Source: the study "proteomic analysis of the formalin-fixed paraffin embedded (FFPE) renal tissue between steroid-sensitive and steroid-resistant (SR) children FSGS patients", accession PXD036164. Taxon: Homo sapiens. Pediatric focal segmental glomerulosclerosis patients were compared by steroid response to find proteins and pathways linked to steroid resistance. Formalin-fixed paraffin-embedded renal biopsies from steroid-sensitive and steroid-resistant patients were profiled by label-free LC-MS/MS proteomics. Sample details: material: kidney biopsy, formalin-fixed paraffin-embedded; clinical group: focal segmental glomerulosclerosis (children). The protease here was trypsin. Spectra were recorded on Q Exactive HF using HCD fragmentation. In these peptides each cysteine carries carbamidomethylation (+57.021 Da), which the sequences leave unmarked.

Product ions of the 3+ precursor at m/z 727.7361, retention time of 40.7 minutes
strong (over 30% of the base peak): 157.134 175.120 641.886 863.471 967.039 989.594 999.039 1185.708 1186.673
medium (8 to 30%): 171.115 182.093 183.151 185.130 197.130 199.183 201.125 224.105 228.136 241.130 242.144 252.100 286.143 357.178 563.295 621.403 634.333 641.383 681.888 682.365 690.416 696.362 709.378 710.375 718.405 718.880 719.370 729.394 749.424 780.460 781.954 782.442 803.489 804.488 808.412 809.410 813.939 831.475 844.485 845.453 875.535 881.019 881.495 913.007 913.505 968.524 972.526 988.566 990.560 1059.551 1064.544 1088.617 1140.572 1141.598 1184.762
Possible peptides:
- AIGDVVEGRPELTPIAIM(+15.99)AGR, 90%
PTMs: oxidation on M18
Elemental formula: C94H161N27O30S
Theoretical neutral mass: 2180.1623 Da
Mass error: +11.1 ppm
Backbone bonds with an ion: 9 of 20
Species: Homo sapiens
Precursor neutral mass: 2180.186 Da
Termini: one end was not made by the enzyme
Marked peaks: a2 at 157.13 | y1 at 175.12 | b2 at 185.13 | internal IGD at 286.14 | b4 at 357.18 | y5 at 563.30 | y6 at 634.33 | b14-17^2 at 709.38 | y14^2 at 749.42 | y15^2 at 813.94 | y16-64^2 at 831.48 | y8 at 844.49 | y16^2 at 863.47 | y17^2 at 913.01 | y17^2 isotope at 913.51 | y19-64^2 at 967.04 | y19^2 at 999.04